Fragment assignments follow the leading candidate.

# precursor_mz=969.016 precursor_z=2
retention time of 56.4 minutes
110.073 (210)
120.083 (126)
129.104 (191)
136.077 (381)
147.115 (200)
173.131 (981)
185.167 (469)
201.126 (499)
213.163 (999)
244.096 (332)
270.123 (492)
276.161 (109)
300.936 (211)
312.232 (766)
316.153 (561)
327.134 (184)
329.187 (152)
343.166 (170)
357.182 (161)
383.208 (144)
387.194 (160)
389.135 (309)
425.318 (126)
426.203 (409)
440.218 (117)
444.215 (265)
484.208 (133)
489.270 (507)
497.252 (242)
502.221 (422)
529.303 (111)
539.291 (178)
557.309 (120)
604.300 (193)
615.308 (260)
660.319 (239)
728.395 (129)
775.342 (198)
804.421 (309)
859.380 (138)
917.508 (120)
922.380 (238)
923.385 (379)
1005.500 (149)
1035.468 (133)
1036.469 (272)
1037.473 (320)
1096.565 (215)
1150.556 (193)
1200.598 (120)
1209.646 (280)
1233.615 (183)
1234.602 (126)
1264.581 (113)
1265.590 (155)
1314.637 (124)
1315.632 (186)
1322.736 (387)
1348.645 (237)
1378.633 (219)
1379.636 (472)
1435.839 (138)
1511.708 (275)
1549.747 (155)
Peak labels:
m/z 147.115: y(1)
m/z 276.161: y(2)
m/z 1096.565: y(9)
m/z 1209.646: y(10)
m/z 1322.736: y(11)
m/z 389.135: b(4)
m/z 502.221: b(5)
m/z 615.308: b(6)
m/z 728.395: b(7)
m/z 129.104: y(1)-H2O
m/z 484.208: b(5)-H2O
m/z 120.083: immonium F
Candidates, best first: {"DSADLILLDDKFTTIEK": "90%"}
Modifications: none; Share of listed intensity explained: 16%; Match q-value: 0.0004; Protein match: Cation-transporting P-type ATPase (RAK27_14715, A0AAW9K805); Protein's organism: Carnobacterium maltaromaticum; Measured neutral mass: 1936.017 Da; Residues whose order the peaks leave open: D1-D4, D9-I15
Probable co-eluting peptide: LVVLYDSNDISLDGPTSK, charge 2, m/z 968.51; its peaks: b(2) 213.163, b(3) 312.232, b(4) 425.318, y(5) 489.270, y(6) 604.300, y(8) 804.421, y(9) 917.508, y(12) 1233.615, y(13) 1348.645, y(14) 1511.708

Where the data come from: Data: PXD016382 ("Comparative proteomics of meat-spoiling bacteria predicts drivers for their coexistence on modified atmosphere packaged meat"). Sample details: material: bacterial cells; medium: meat simulation medium; time: exponential growth phase. Digestion: trypsin. The peptide ions were fragmented by HCD; the mass spectrometer was Q Exactive HF-X.